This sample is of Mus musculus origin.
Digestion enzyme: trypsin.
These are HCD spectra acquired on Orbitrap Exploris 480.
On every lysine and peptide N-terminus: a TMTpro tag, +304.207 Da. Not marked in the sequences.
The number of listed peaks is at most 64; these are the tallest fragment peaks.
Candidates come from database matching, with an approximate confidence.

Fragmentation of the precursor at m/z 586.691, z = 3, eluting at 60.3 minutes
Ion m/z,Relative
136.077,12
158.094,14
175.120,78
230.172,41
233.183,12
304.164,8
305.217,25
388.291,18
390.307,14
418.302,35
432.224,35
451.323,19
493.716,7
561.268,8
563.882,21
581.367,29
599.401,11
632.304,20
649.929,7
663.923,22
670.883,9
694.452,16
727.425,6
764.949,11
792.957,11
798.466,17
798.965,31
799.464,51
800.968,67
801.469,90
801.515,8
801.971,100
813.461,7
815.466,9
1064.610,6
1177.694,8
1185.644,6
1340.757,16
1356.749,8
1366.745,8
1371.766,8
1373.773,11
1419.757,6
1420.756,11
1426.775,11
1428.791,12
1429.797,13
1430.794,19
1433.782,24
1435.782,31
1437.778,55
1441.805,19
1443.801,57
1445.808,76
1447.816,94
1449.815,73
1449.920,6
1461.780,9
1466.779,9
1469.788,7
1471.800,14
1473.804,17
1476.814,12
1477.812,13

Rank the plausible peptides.
LYLKAEQER
Posterior probability: 99%

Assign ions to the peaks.
y1 175.120 | y2 304.164 | y3 432.224 | y4 561.268 | y5 632.304 | y6 1064.610 | y7 1177.694 | y8 1340.757 | y8 2+ 670.883 | b1 418.302 | b2 581.367 | b3 694.452 | b4 2+ 563.882 | b5 2+ 599.401 | b6 2+ 663.923 | y1-NH3 158.094 | a1 390.307 | imm(Y) 136.077 | whole tag 305.217

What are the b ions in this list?
b1, b2, b3, b4, b5 and b6.

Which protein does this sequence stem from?
Pre-mRNA-processing-splicing factor 8 (Prpf8, Q99PV0), residues 782 to 790.

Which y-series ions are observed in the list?
y1, y2, y3, y4, y5, y6, y7 and y8.